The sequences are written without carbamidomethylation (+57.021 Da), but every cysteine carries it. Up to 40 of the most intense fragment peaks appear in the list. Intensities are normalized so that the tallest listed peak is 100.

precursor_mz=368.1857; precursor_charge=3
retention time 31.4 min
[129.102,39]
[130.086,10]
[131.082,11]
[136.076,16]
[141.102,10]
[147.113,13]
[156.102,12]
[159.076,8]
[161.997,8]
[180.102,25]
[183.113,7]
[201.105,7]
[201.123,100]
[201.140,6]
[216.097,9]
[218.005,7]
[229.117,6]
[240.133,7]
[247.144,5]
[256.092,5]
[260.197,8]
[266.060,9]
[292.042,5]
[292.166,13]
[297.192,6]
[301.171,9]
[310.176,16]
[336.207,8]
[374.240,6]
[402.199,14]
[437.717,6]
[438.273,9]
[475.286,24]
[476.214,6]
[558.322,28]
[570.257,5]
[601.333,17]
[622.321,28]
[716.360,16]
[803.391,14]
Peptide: DIASDYKYK (0.99)
Mods: none; Chemical formula: C50H75N11O17; Calculated mass: 1101.5342 Da; Precursor mass error: +0.9 ppm; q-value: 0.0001; From protein: Nebulin (Neb, A0A571BF58); Protein's organism: Mus musculus; Measured neutral mass: 1101.535 Da; Order not fixed by the main ion series: D1-I2
Marked peaks:
mz,ion
147.113,y1
310.176,y2
438.273,y3
601.333,y4
301.171,y4++
716.360,y5
803.391,y6
402.199,y6++
437.717,y7++
229.117,b2
129.102,y1-H2O
130.086,y1-NH3
292.166,y2-H2O
201.123,a2
131.082,int(AS-CO)
159.076,int(AS)
570.257,int(DYKY)
136.076,imm. Y

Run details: Source species: Mus musculus. Sample conditions: material: tibialis anterior muscle (pooled); extract: diGly (K-ε-GG) ubiquitin remnant peptide enrichment. The digesting enzyme was trypsin. Note that the data were acquired on Orbitrap Fusion Lumos with HCD fragmentation.